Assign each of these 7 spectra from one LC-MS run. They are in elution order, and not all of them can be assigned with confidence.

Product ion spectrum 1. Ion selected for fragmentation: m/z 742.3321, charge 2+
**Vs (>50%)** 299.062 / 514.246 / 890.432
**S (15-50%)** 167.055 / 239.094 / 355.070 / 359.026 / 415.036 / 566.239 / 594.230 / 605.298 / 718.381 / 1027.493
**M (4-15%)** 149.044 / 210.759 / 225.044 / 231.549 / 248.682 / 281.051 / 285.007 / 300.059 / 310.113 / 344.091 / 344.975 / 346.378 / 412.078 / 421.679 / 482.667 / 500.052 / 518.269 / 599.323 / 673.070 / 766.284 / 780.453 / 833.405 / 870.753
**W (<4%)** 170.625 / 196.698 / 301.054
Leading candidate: C[Pyro-carbamidomethyl]EALHGDISQSQR
Probability correct: 0.70
Lower-ranked matches: none close
Fragment matches: 518.269 y(4)+ | 605.298 y(5)+ | 718.381 y(6)+ | 833.405 y(7)+ | 890.432 y(8)+ | 1027.493 y(9)+ | 514.246 y(9)++ | 344.091 b(3)+ | 594.230 b(5)+ | 766.284 b(7)+ | 566.239 a(5)+ | 310.113 internal HGD

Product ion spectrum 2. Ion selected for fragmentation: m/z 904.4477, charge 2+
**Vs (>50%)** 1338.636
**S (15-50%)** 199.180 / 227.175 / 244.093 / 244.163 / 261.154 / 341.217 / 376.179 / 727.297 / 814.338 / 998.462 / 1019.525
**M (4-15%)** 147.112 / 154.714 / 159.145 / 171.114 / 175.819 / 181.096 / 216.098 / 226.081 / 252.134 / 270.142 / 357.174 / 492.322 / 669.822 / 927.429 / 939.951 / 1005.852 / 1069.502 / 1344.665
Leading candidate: IINEPTAAALSYGMN[Deamidated]NK
Probability correct: 0.90
Lower-ranked matches: IINEPTAAALSYGMNN[Deamidated]K, probability 0.05
These differ only in where the modification sits.
Fragment matches (top candidate): 147.112 y(1)+ | 261.154 y(2)+ | 376.179 y(3)+ | 727.297 y(6)+ | 814.338 y(7)+ | 927.429 y(8)+ | 998.462 y(9)+ | 1069.502 y(10)+ | 1338.636 y(13)+ | 669.822 y(13)++ | 227.175 b(2)+ | 341.217 b(3)+ | 199.180 a(2)+ | 216.098 internal NE-CO | 226.081 internal NE-H2O | 244.093 internal NE | 252.134 internal PTA-H2O | 270.142 internal PTA | 357.174 internal INE

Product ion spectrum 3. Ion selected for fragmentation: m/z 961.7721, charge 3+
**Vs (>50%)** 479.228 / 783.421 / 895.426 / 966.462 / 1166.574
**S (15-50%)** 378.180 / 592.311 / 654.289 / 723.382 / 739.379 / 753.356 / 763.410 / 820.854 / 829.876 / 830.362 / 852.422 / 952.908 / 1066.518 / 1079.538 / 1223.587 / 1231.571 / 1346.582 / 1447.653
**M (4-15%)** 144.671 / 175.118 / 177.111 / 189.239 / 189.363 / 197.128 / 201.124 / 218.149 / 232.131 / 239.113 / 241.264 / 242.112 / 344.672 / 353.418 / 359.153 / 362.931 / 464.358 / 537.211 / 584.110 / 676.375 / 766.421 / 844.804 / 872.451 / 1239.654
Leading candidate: HTGPGLLSMANSGPNTN[Deamidated]GC[Carbamidomethyl]QFFITC[Carbamidomethyl]AK with an M+2 precursor
Probability correct: 0.90
Lower-ranked matches: none close
Fragment matches: 218.149 y(2)+ | 378.180 y(3)+ | 479.228 y(4)+ | 592.311 y(5)+ | 739.379 y(6)+ | 1231.571 y(10)+ | 1346.582 y(11)+ | 1447.653 y(12)+ | 829.876 y(14)++ | 239.113 b(2)+ | 676.375 b(7)+ | 763.410 b(8)+ | 1079.538 b(11)+ | 1166.574 b(12)+ | 1223.587 b(13)+ | 201.124 y(2)-NH3+ | 820.854 y(14)-H2O++ | 242.112 internal SGP

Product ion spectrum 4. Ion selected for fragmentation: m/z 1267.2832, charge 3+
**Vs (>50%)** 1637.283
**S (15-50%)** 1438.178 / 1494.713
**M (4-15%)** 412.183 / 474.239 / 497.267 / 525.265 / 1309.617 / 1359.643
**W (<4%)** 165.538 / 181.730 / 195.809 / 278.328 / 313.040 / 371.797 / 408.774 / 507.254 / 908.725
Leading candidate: GEGPAIGIDLGTTYSC[Carbamidomethyl]VGVWQHDRVEIIANDQGNR with an M+2 precursor
Probability correct: 0.60
Lower-ranked matches: none close
Fragment matches: 474.239 y(4)+ | 1438.178 y(25)++ | 1494.713 y(26)++ | 1637.283 y(29)++ | 412.183 b(5)+ | 525.265 b(6)+ | 507.254 b(6)-H2O+ | 497.267 a(6)+

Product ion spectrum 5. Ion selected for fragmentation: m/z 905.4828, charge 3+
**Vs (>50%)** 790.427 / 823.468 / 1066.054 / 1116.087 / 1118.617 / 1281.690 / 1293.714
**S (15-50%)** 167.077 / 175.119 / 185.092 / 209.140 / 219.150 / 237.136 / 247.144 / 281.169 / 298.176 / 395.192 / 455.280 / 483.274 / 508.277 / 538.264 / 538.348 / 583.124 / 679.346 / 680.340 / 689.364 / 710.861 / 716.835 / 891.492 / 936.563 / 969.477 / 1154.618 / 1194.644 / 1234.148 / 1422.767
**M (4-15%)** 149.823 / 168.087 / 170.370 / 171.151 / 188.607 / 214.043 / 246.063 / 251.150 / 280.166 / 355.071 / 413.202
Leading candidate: VFVHVSTEIAAHEVEEIGVEHLLR with an M+1 precursor
Probability correct: 0.90
Lower-ranked matches: none close
Fragment matches: 175.119 y(1)+ | 538.348 y(4)+ | 823.468 y(7)+ | 936.563 y(8)+ | 1194.644 y(10)+ | 1293.714 y(11)+ | 1422.767 y(12)+ | 1116.087 y(20)++ | 1234.148 y(22)++ | 247.144 b(2)+ | 483.274 b(4)+ | 1154.618 b(11)+ | 710.861 b(13)++ | 219.150 a(2)+ | 455.280 a(4)+

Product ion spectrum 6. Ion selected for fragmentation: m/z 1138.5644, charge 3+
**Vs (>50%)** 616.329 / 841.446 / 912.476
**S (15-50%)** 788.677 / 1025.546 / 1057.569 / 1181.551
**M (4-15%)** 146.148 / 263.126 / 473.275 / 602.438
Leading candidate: HTGAGILSMANAGPNTN[Deamidated]GSQFFITLAPQPSLDGK
Probability correct: 0.45
Lower-ranked matches: HTGAGILSMANAGPN[Deamidated]TNGSQFFITLAPQPSLDGK, probability 0.10
Fragment matches (top candidate): 616.329 y(6)+ | 841.446 y(8)+ | 912.476 y(9)+ | 1025.546 y(10)+ | 1181.551 b(13)+

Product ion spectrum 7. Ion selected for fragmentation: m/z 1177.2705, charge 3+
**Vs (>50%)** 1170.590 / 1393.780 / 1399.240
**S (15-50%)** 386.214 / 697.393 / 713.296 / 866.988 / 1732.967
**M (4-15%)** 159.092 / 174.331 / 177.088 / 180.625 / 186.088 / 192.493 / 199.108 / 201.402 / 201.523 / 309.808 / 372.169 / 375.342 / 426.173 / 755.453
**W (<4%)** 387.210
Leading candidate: QGWAESAPYDAIHVGAAAPEIPEALIDQLKPGGR with an M+2 precursor
Probability correct: 0.60
Lower-ranked matches: none close
Fragment matches: 386.214 y(4)+ | 755.453 y(7)+ | 1393.780 y(13)+ | 697.393 y(13)++ | 1732.967 y(16)+ | 866.988 y(16)++ | 186.088 b(2)+ | 372.169 b(3)+ | 426.173 b(4)-NH3+ | 713.296 b(7)-NH3+ | 1170.590 precursor-H2O+++ | 159.092 imm. W

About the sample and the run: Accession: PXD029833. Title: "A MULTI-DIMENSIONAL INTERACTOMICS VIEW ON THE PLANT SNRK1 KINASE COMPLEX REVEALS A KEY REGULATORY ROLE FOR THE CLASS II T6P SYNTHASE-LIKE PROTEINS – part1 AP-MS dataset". Source species: Arabidopsis thaliana. The digestion used trypsin.